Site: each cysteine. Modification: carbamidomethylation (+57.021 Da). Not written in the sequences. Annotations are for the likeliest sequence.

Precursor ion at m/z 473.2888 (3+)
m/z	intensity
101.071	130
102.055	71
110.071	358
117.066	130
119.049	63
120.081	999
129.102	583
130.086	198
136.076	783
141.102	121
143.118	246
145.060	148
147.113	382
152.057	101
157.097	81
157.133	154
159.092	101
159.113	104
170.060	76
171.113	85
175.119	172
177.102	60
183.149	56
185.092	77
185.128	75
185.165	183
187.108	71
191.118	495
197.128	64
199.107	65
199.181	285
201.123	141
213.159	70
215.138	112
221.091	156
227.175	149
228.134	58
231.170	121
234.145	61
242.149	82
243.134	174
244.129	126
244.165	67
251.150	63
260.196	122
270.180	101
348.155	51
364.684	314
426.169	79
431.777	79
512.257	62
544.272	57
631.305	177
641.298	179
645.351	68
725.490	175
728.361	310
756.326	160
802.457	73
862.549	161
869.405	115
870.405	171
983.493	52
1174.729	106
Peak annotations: imm. Q = 101.071 | imm. H = 110.071 | a2 = 117.066 | y1-H2O = 129.102 | y1-NH3 = 130.086 | b2 = 145.060 | y1 = 147.113 | b3 = 244.129 | y2 = 260.196 | y8²⁺ = 431.777 | y7 = 725.490 | y8 = 862.549 | y11 = 1174.729
Sequence: SGVALQHGPVVLLK - high, 90%
Modifications: none; Molecular formula: C65H112N18O17; Monoisotopic mass: 1416.8453 Da; Backbone bonds with an ion: 6 of 13; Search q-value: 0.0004; Organism: Mus musculus; Measured neutral mass: 1416.845 Da

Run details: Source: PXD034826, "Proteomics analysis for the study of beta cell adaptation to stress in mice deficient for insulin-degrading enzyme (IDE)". Sample organism: Mus musculus. Sample details: strain: NOD; material: pancreatic islets. Proteolysis was carried out with trypsin. Spectrometer: timsTOF. The software merged each recognised isotope cluster into one peak at charge 1.